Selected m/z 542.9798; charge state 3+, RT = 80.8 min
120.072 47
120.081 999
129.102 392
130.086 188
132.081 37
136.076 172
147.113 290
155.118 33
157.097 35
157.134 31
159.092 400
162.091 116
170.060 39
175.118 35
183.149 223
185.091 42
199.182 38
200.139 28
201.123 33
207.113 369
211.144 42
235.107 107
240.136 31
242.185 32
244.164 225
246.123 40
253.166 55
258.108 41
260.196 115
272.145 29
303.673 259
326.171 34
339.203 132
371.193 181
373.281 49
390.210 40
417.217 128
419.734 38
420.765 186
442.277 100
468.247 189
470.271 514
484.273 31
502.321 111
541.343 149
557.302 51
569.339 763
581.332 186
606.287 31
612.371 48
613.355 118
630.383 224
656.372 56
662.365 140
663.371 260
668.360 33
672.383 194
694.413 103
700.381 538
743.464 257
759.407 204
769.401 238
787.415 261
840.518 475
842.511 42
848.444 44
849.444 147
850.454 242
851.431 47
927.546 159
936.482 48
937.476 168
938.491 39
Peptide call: LRAEVMSPLQELIK (high)
Monoisotopic mass: 1625.9175 Da
Error: +0.1 ppm
Explained intensity: 55%
Backbone bonds with an ion: 10 of 13
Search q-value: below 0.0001
Species: Streptococcus mutans
Measured neutral mass: 1625.918 Da
Identified fragments:
  129.102 y1-H2O
  130.086 y1-NH3
  147.113 y1
  242.185 y2-H2O
  253.166 b2-NH3
  260.196 y2
  339.203 internal PLQ
  371.193 internal LQE
  373.281 y3
  420.765 y7^2+
  442.277 a4
  468.247 internal PLQE
  470.271 b4
  484.273 internal LQEL
  502.321 y4
  541.343 a5
  569.339 b5
  581.332 internal PLQEL
  612.371 y5-H2O
  613.355 y5-NH3
  630.383 y5
  672.383 a6
  694.413 internal PLQELI
  700.381 b6
  743.464 y6
  769.401 b7-H2O
  787.415 b7
  840.518 y7
  927.546 y8

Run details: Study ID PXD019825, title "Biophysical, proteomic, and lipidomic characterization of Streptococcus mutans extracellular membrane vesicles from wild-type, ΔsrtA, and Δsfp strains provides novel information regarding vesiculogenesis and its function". Sample: Streptococcus mutans serotype C. Proteins were digested with trypsin. Spectrometer: Q Exactive HF.